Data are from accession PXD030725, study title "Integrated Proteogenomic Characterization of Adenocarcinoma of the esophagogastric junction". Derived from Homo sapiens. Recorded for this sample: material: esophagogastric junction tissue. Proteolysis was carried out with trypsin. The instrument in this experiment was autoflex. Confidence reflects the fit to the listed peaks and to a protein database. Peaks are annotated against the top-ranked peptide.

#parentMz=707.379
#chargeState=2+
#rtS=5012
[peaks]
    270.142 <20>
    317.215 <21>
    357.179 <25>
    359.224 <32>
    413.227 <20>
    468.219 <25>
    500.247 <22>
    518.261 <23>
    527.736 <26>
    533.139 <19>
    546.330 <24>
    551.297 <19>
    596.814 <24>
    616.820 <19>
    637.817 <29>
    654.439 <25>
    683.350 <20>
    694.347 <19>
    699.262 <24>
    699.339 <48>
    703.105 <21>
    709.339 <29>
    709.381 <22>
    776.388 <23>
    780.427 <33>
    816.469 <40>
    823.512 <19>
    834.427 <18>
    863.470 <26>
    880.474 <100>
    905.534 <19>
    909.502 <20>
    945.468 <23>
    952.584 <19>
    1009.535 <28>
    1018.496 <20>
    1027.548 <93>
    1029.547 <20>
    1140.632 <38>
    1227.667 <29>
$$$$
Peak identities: y3 317.22, y8 880.47, y9 1027.55, y10 1140.63, y11 1227.67, y9-18 1009.54
Plausible peptides:
#1 VSSIFTSFLDGLK - probable
Calculated monoisotopic mass: 1412.7551 Da; Bonds covered: 5 of 12; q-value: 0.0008; Measured neutral mass: 1412.743 Da; Peptide ends: one end was not made by the enzyme; Residues the ladder does not order: V1-S2, T6-D10, G11-K13